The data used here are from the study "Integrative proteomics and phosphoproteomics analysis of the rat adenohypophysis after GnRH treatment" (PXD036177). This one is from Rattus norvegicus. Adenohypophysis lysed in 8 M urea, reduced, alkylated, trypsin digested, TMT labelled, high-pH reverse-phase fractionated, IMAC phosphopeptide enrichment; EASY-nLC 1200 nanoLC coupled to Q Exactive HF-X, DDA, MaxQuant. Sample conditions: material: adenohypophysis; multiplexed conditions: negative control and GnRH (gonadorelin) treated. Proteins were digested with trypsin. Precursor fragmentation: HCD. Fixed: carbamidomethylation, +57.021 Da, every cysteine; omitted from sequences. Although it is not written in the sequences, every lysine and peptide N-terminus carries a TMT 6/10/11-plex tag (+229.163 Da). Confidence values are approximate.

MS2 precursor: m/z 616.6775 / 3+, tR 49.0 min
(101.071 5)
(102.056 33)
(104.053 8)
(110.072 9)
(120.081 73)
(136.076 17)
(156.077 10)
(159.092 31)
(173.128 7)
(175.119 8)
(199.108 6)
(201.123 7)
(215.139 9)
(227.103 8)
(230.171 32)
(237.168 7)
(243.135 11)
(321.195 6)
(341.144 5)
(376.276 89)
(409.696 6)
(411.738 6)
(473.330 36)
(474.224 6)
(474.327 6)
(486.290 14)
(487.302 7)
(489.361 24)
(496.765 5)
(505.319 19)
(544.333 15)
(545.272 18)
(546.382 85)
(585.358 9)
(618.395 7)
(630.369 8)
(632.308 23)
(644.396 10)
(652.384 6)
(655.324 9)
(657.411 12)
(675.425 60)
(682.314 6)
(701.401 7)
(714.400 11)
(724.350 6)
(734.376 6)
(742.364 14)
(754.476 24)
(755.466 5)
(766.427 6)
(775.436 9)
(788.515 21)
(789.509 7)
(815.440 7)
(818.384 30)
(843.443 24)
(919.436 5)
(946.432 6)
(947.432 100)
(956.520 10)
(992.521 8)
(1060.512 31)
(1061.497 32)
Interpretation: EADSWEIIEGLK
How sure: firm, 99%
Matched intensity: 54%
Bond coverage: 9 of 11
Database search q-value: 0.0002
Source protein: Oxysterol-binding protein (Osbpl6, A6HMH4)
Precursor neutral mass: 1847.011 Da
Annotated peaks: 102.06 imm(E); 159.09 imm(W); 215.14 int. EI-CO; 230.17 cleaved tag; 243.14 int. EI; 376.28 y1; 489.36 y2; 545.27 b3; 546.38 y3; 632.31 b4; 652.38 y9^2+; 657.41 y4-H2O; 675.43 y4; 788.52 y5; 818.38 b5; 919.44 a6; 947.43 b6; 1060.51 b7